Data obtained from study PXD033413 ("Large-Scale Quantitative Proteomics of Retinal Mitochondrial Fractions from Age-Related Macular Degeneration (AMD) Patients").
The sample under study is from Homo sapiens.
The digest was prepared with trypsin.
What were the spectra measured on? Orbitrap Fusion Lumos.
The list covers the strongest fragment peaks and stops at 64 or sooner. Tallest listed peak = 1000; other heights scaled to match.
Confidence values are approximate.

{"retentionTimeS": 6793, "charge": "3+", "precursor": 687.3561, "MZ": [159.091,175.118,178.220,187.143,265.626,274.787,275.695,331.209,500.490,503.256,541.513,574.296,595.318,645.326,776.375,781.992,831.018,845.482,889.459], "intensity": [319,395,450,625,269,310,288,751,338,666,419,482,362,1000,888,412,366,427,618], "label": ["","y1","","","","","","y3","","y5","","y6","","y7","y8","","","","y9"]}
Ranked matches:
  ALLVTNTLGC(+57.02)GALMAAGDGVR, 90%
Molecular formula: C86H150N26O28S2 | Calculated monoisotopic mass: 2059.0554 Da | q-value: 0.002 | Order not shown by the fragments: A1-A12, G17-D18, G19-V20